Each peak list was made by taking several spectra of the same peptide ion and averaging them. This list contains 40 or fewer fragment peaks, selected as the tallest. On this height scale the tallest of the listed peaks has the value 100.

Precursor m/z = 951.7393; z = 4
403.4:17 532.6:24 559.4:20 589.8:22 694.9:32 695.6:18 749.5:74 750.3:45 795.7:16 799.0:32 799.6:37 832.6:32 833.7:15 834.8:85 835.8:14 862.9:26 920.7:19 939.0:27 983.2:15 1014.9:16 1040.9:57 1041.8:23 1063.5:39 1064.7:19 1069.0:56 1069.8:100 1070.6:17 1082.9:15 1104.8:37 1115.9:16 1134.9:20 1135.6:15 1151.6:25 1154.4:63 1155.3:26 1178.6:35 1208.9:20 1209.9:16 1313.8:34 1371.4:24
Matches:
  [iTRAQ8plex]-SLVDLLPEINVVAGDPYNSDPIDPEFMGVEVR (confidence 90%)
Elemental formula: C163[13C]7H267N40[15N]O55S | Calculated monoisotopic mass: 3802.9282 Da | Backbone bonds with an ion: 12 of 31 | Protein match: Magnesium-chelatase subunit ChlI-1, chloroplastic (CHLI1, P16127) | Protein positions: 131-162 | Protein's organism: Arabidopsis thaliana
Matched peaks:
* 403.4 = y3
* 559.4 = y5
* 1063.5 = y9
* 532.6 = y9++
* 1178.6 = y10
* 589.8 = y10++
* 694.9 = y12++
* 983.2 = y17++
* 1040.9 = y18++
* 1069.0 = y19++
* 1104.8 = y20++
* 1154.4 = y21++
* 832.6 = b5
* 920.7 = b15++
* 1151.6 = b19++
* 1208.9 = b20++
* 1313.8 = b22++
* 1371.4 = b23++
* 833.7 = b5 iso1
* 1064.7 = y9 iso1

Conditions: In terms of species, the sample is from Arabidopsis thaliana. Fragmentation mode: CID. Expect fragment mass errors of up to 0.5 m/z.